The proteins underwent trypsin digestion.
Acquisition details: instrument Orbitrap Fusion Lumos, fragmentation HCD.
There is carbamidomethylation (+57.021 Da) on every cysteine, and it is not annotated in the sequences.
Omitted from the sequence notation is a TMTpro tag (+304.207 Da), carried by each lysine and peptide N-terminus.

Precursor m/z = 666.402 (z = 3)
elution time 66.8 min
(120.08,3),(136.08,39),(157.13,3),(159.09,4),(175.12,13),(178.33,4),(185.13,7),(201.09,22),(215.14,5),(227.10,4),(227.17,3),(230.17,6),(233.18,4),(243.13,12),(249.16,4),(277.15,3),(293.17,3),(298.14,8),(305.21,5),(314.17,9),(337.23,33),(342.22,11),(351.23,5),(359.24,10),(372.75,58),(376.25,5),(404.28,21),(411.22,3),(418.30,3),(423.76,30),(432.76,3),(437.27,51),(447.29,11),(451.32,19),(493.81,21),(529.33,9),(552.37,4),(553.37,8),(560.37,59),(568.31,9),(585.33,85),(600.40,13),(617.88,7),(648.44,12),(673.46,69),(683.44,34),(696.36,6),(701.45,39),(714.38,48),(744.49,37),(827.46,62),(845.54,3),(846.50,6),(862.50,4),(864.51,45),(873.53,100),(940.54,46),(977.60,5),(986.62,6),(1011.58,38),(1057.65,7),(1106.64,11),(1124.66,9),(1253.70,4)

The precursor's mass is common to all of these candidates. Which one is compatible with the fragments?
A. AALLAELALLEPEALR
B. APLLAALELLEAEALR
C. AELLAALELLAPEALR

A fits best. Matches among the b and y ions: 18 for A, 3 for B and 9 for C.

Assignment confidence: 0.99
Labelled peaks: internal-AL-CO at 157.13; y1 at 175.12; internal-AL at 185.13; internal-AE at 201.09; internal-EL-CO at 215.14; internal-EP at 227.10; internal-LL at 227.17; internal-EL at 243.13; y5 2+ at 293.17; internal-PEA at 298.14; intact tag at 305.21; internal-LAE at 314.17; y3 at 359.24; b1 at 376.25; internal-PEAL at 411.22; b2 at 447.29; b3 at 560.37; y5-NH3 at 568.31; y5 at 585.33; b4 at 673.46; y6-H2O at 696.36; y6 at 714.38; b5 at 744.49; y7 at 827.46; a6 at 845.54; b6 at 873.53; y8 at 940.54; b7 at 986.62; y9 at 1011.58; b8 at 1057.65; y10 at 1124.66; y11 at 1253.70